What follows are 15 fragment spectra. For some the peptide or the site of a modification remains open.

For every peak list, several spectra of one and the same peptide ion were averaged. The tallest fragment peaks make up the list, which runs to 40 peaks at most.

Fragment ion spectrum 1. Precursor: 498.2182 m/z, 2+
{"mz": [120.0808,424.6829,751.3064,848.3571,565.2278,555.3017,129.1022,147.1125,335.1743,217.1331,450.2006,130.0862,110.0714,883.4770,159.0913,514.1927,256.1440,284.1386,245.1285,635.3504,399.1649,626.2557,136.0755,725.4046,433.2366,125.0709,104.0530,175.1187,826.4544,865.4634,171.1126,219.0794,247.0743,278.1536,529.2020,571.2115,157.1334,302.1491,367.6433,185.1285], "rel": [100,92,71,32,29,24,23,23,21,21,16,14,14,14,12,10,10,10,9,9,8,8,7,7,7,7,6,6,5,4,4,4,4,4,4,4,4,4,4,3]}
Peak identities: y1 +K (147.1125); y2 +M (278.1536); y3 +G (335.1743); y4 +D (450.2006); y5 +D (565.2278); y6 +W (751.3064); y7 +P (848.3571); y7++ (424.6829); b2 +FP (245.1285); y1-H2O (129.1022); y1-NH3 (130.0862); y6-NH3++ (367.6433); a2 (217.1331); int. PW-CO (256.1440); int. PW (284.1386); int. PWD (399.1649); int. PWDD (514.1927); int. PWDDG (571.2115); immonium M (104.0530); immonium F (120.0808); immonium W (159.0913)
Putative peptide: FPWDDGMK
Reliability: confident, 99%
Alternatives: none

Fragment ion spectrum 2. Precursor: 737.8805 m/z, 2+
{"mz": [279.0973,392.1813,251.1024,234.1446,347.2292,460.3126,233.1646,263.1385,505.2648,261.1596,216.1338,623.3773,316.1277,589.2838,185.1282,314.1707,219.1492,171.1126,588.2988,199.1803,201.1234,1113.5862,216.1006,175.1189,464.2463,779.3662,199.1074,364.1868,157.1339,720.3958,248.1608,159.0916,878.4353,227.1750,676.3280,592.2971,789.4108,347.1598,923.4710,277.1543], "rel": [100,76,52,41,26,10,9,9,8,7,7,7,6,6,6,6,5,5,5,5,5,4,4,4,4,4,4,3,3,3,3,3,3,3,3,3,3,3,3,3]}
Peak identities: y1 +R (175.1189); y6 (676.3280); y7 +L (789.4108); y10 +PNL (1113.5862); a2 (219.1492)
Putative peptide: FVDPNLLVGN[Deamidated]ETR
Reliability: fairly confident, 90%
Alternatives: none

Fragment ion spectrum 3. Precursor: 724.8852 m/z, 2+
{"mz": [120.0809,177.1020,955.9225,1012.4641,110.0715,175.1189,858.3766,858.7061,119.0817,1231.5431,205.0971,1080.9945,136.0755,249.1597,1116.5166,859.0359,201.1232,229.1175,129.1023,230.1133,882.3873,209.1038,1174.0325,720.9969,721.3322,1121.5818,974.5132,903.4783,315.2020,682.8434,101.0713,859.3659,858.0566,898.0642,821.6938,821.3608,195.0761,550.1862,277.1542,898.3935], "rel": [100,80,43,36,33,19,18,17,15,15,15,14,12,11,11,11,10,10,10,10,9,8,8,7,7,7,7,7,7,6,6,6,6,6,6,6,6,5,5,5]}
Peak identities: y3 +PAK (315.2020); y9 (903.4783); y10 +A (974.5132); y11 +F (1121.5818); b2 +EV (229.1175); y1-H2O (129.1023); a2 (201.1232); immonium F (120.0809)
Putative peptide: EVVFASIDTATPAK
Reliability: fairly confident, 90%
Alternatives: none

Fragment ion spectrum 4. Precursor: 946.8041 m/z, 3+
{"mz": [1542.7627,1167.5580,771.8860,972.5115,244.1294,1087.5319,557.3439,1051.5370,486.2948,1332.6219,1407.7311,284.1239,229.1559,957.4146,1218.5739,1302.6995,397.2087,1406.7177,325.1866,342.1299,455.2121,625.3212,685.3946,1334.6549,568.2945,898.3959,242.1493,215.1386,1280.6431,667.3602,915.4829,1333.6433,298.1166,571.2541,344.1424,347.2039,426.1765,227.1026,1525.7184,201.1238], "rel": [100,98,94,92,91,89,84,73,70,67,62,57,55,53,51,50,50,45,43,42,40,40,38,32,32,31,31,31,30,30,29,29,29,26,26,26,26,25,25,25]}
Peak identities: y3 +TAR (347.2039); y5 +PL (557.3439); y6 +Q (685.3946); y8 +TE (915.4829); y9 +G (972.5115); y10 +D (1087.5319); b7 (898.3959); b10 +IVG (1167.5580); b11 +L (1280.6431); b2-H2O (298.1166); b3-H2O (426.1765); int. PLN (325.1866); int. PDE (342.1299); int. PDEI (455.2121); int. PDEII (568.2945); int. PDEIIV (667.3602)
Putative peptide: EWQPDEIIVGLPLNM[Oxidation]DGTEQPLTAR
Reliability: fairly confident, 85%
Alternatives: none

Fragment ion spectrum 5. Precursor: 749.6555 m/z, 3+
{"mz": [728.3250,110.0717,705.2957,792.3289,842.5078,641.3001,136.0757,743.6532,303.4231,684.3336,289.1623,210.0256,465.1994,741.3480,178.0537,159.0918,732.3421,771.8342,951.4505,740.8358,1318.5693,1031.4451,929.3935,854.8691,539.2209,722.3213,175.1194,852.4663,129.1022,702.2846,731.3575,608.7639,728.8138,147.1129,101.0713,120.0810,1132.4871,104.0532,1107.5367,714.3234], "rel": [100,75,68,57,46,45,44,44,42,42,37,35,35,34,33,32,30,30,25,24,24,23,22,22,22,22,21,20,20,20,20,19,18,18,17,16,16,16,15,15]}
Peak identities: y1 +R (175.1194); y3 +GG (289.1623); y7 (705.2957); y8 +S (792.3289); y9 +H (929.3935); y9++ (465.1994); y11++ +TW (608.7639); y15++ (854.8691); b6 (539.2209); b7 +Y (702.2846); b10 +TLD (1031.4451); b11 +T (1132.4871); b12 +W (1318.5693); b13++ +H (728.3250); b14++ +S (771.8342); y7-CH4SO (641.3001); a2 (101.0713); precursor-H2O+++ (743.6532); immonium M (104.0532); immonium H (110.0717); immonium Y (136.0757); immonium W (159.0918)
Putative peptide: GAADSHYTLDTWHSPM[Oxidation]GDGGR
Reliability: fairly confident, 90%
Alternatives: none

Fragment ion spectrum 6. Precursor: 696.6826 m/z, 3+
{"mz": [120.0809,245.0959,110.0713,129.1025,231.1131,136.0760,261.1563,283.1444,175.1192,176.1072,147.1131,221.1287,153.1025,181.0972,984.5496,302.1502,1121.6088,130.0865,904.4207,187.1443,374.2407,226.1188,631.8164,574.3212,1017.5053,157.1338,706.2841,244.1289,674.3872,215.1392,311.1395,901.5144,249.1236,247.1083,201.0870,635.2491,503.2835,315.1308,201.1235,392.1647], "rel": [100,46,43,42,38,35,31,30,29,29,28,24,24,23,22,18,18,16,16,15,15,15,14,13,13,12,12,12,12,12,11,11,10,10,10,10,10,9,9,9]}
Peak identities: y1 +R (175.1192); y6 (674.3872); y8 +NI (901.5144); b2 +FT (249.1236); y9-CH4SO (984.5496); y10-CH4SO (1121.6088); b2-H2O (231.1131); b3-H2O (302.1502); a2 (221.1287); immonium H (110.0713); immonium F (120.0809)
Putative peptide: FTALFDAHHM[Oxidation]NIAELVSR
Reliability: tentative, 60%
Alternatives: none

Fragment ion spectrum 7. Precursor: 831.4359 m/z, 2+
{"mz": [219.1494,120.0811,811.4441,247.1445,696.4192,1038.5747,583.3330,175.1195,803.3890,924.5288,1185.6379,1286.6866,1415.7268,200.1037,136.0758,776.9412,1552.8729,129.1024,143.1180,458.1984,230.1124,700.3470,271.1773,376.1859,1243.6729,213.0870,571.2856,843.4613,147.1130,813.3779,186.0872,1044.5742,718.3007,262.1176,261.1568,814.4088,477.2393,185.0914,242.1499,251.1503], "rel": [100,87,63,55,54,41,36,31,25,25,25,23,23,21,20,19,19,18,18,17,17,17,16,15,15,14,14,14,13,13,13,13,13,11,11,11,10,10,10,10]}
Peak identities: y1 +R (175.1195); y5 (583.3330); y6 +I (696.4192); y7 +D (811.4441); y8 +I (924.5288); y9 +N (1038.5747); y10 +F (1185.6379); y11 +T (1286.6866); y12 +E (1415.7268); b2 +FV (247.1445); b3 +E (376.1859); b4 +T (477.2393); y2-NH3 (271.1773); a2 (219.1494); int. HI (251.1503); int. FN (262.1176); immonium F (120.0811)
Putative peptide: FVETFNIDIGTHIR
Reliability: confident, 99%
Alternatives: none

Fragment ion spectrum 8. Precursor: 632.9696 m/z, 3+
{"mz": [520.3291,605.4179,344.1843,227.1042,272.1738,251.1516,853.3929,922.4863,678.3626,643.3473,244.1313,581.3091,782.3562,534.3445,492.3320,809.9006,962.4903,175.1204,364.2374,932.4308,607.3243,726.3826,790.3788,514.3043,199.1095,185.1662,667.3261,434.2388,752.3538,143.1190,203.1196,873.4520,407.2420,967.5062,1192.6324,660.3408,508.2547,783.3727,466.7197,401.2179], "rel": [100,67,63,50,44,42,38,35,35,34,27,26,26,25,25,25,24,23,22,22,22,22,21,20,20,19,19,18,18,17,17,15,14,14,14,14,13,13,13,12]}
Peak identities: y1 +R (175.1204); y12++ (660.3408); y15++ +GLE (809.9006); b16-NH3++ (853.3929)
Putative peptide: FMGLEMSDDGALEVARR
Reliability: tentative, 60%
Alternatives: none

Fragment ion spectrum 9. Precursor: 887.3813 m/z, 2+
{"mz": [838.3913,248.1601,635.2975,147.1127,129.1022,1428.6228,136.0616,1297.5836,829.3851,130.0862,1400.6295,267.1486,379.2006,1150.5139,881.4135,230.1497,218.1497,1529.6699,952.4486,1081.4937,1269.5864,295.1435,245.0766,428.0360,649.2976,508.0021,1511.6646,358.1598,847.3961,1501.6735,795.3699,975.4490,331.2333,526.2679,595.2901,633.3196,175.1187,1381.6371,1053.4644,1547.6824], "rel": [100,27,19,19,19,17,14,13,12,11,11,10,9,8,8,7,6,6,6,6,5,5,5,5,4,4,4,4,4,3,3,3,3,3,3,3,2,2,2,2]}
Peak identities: y1 +K (147.1127); y2 +T (248.1601); y3 +M (379.2006); y4 +F (526.2679); b2 +FF (295.1435); b7 (881.4135); b8 +A (952.4486); b9 +E (1081.4937); y1-H2O (129.1022); y1-NH3 (130.0862); y2-H2O (230.1497); y5-H3PO4 (595.2901); y7-H3PO4 (795.3699); y12-H3PO4 (1381.6371); b10-H3PO4 (1150.5139); b11-H3PO4 (1297.5836); b11-H3PO4++ (649.2976); b12-H3PO4 (1428.6228); b13-H3PO4 (1529.6699); a2 (267.1486); precursor-H3PO4++ (838.3913)
Putative peptide: FFATREEAES[Phospho]FMTK
Reliability: confident, 99%
Alternatives: none

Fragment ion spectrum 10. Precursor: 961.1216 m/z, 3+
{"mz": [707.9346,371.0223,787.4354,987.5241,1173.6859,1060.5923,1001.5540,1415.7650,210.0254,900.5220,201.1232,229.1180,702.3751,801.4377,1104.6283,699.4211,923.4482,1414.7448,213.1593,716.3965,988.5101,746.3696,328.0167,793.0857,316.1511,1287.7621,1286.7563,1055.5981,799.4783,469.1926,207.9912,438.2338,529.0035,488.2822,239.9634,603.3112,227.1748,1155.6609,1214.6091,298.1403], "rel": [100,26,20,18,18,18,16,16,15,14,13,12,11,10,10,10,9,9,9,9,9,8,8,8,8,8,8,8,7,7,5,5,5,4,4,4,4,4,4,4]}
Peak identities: y3 +YQK (438.2338); y8 (923.4482); y10 +YK (1214.6091); y12++ +NY (746.3696); b2 +EV (229.1180); a2 (201.1232)
Putative peptide: EVMEYHNFQLVNYYKAEAVDYQK
Reliability: tentative, 60%
Alternatives: none

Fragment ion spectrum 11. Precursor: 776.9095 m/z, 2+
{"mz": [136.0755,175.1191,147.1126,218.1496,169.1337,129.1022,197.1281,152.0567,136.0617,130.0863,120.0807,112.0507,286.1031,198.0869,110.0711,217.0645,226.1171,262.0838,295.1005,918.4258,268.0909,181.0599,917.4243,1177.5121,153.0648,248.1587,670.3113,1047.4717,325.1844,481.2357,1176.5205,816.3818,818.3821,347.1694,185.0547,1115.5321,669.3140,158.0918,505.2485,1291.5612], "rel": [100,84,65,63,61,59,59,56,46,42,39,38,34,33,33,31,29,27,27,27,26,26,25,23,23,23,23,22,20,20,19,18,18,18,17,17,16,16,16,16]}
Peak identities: y1 +K (147.1126); y2 +A (218.1496); y10 (1115.5321); b3 +GAP (226.1171); b4 +V (325.1844); y1-H2O (129.1022); y1-NH3 (130.0863); immonium H (110.0711); immonium F (120.0807)
Putative peptide: GAPVIEQHAADFVAK
Reliability: fairly confident, 90%
Alternatives: none

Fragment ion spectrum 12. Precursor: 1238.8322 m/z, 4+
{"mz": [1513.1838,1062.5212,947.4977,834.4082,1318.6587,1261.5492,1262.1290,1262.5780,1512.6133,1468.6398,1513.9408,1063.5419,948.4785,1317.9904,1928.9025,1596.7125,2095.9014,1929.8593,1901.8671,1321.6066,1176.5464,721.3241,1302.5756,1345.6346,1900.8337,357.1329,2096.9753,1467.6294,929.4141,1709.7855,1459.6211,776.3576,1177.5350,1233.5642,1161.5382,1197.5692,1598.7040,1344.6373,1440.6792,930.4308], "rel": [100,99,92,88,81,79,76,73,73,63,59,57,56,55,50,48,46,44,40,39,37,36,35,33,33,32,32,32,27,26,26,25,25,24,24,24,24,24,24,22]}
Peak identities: y8 (930.4308); y11 +REE (1344.6373); y12 +D (1459.6211); y13 +H (1596.7125); y14 +I (1709.7855); y18 (2095.9014); b6 (721.3241); b7 +I (834.4082); b8 +L (947.4977); b9 +D (1062.5212); b10 +N (1176.5464); b11 +G (1233.5642); b13 +SF (1467.6294); b17 (1928.9025); b12-H2O (1302.5756); b14-NH3++ (776.3576); b24-NH3++ (1321.6066); int. PGSD (357.1329); b9 isotope (1063.5419); b10 isotope (1177.5350); y11 isotope (1345.6346)
Putative peptide: GENRYTILDNGSFTSC[Carbamidomethyl]LPGSDTWSVVGSEIIHDREEQVAEIWNA
Reliability: fairly confident, 90%
Alternatives: none

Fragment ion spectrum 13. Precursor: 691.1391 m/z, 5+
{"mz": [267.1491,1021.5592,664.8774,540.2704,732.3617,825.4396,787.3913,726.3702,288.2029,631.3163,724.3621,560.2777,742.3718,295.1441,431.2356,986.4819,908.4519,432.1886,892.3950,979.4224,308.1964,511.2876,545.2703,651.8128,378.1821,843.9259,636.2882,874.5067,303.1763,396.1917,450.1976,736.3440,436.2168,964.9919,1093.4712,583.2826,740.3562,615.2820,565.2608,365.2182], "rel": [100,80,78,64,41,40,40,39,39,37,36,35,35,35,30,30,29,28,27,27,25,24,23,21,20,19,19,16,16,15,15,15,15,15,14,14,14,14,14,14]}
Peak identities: y2 +IR (288.2029); y9++ (583.2826); y10++ +H (651.8128); y13++ +SAI (787.3913); y14++ +I (843.9259); y15++ +E (908.4519); y16++ +L (964.9919); y24+++ (986.4819); b2 +FF (295.1441); b3 +T (396.1917); b3-H2O (378.1821); b10-NH3++ (615.2820); a2 (267.1491)
Putative peptide: FFTVLDDDRHNYLEISAIHNEEGYREIR
Reliability: fairly confident, 90%
Alternatives: none

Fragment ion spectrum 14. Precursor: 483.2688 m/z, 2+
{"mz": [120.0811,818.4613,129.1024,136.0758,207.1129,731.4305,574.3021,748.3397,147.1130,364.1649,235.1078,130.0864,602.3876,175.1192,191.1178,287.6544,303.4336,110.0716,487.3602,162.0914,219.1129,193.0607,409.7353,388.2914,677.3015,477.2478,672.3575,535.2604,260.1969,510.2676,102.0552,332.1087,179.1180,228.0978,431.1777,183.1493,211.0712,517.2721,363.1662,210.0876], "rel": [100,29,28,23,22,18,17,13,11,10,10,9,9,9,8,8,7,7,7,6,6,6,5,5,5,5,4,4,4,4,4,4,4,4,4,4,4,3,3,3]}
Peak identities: y1 +K (147.1130); y2 +L (260.1969); y3 +K (388.2914); y4 +V (487.3602); y5 +N[Deamidated] (602.3876); y6 +E (731.4305); y7 +S (818.4613); y7++ (409.7353); b2 +FS (235.1078); y1-H2O (129.1024); y1-NH3 (130.0864); a2 (207.1129); int. SEN[Deamidated] (332.1087); int. SEN[Deamidated]V (431.1777); immonium E (102.0552); immonium F (120.0811)
Putative peptide: FSEN[Deamidated]VKLK
Reliability: confident, 99%
Alternatives: none

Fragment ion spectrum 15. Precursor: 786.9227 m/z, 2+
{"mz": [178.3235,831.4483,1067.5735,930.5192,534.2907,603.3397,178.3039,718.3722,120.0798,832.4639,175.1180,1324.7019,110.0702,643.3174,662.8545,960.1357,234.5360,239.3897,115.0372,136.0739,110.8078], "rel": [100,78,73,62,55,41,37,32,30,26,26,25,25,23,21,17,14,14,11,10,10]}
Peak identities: y1 +R (175.1180); y5 (603.3397); y6 +D (718.3722); y7 +L (831.4483); y8 +V (930.5192); y9 +H (1067.5735); y9++ (534.2907); y12 +SGI (1324.7019); y12++ (662.8545); b6 (643.3174); immonium H (110.0702); immonium F (120.0798); y7 isotope (832.4639)
Putative peptide: FTSGIHVLDELSVR
Reliability: confident, 99%
Alternatives: none

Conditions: The material is from Escherichia coli. Fragmentation | HCD.